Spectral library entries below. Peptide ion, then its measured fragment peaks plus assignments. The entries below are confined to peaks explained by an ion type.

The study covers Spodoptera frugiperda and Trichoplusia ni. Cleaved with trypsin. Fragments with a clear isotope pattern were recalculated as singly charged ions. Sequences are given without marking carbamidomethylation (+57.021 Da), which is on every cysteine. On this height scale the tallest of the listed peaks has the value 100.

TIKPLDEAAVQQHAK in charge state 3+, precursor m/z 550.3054
<pre>
129.103:60.1 [y1-H2O]
147.113:4.8 [y1]
187.144:70.9 [a2]
209.104:4.4 [int HA]
215.140:18.8 [b2]
218.150:10.4 [y2]
306.161:4.1 [y5^2+]
326.172:10.4 [int PLD]
355.210:25.2 [y3]
399.226:9.1 [b7^2+]
454.267:8.2 [int KPLD]
455.215:11.5 [int PLDE]
465.255:12.1 [y4-H2O]
466.245:9.8 [y4-NH3]
483.269:17.6 [y4]
526.251:9.7 [int PLDEA]
594.304:31.5 [y5-NH3]
597.292:12.6 [int PLDEAA]
611.325:70.7 [y5]
668.395:8.6 [b6]
710.398:97.1 [y6]
764.408:4.0 [y7-NH3]
781.431:74.8 [y7]
797.439:38.7 [b7]
852.468:27.0 [y8]
868.473:16.3 [b8]
939.523:27.4 [b9]
981.505:8.2 [y9]
1096.541:22.5 [y10]
1209.629:4.3 [y11]
1288.668:17.2 [y12-H2O]
1306.674:100.0 [y12]
1416.760:27.2 [y13-H2O]
1434.773:84.7 [y13]
</pre>
Est. probability: 99%

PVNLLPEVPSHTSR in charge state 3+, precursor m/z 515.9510
<pre>
169.134:19.2 [a2]
175.118:3.3 [y1]
197.129:7.9 [b2]
199.107:2.9 [int PE-CO]
200.140:6.3 [int NL-CO]
214.118:3.2 [int VN]
227.103:15.4 [int PE]
227.175:1.0 [int LL]
228.134:9.1 [int NL]
250.632:3.7 [y4^2+]
294.148:1.3 [y5^2+]
311.173:19.8 [b3]
326.172:7.9 [int PEV]
327.202:2.9 [int VNL]
333.670:1.2 [y6-H2O^2+]
340.188:1.0 [int LPE]
341.220:8.4 [int NLL]
363.198:3.1 [y3]
392.208:3.5 [y7^2+]
396.259:4.7 [a4]
424.255:19.7 [b4]
500.260:6.2 [y4]
509.345:3.4 [a5]
520.314:2.3 [b5-NH3]
537.340:16.3 [b5]
587.288:9.7 [y5]
666.338:2.4 [y6-H2O]
684.343:100.0 [y6]
763.437:8.1 [b7]
783.413:10.8 [y7]
912.448:5.0 [y8]
1009.508:81.1 [y9]
</pre>
Est. probability: 99%

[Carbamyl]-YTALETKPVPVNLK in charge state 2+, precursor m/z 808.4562
<pre>
129.102:27.9 [y1-H2O]
130.087:8.5 [y1-NH3]
136.076:4.4 [immonium Y]
147.113:20.0 [y1]
179.081:19.5 [a1]
185.130:7.8 [int AL]
207.076:16.8 [b1]
226.156:5.7 [int KP]
230.149:6.4 [int TK]
260.196:8.6 [y2]
290.114:30.2 [b2-H2O]
308.125:28.5 [b2]
311.173:19.2 [int PVN]
361.151:68.2 [b3-H2O]
374.242:21.3 [y3]
379.161:59.0 [b3]
424.257:8.5 [int PVNL]
492.246:12.0 [b4]
570.360:87.2 [y5]
766.486:100.0 [y7]
894.577:10.5 [y8]
995.615:27.6 [y9]
1106.640:14.2 [y10-H2O]
1124.666:41.1 [y10]
1237.743:10.8 [y11]
1308.788:9.3 [y12]
</pre>
Est. probability: 90%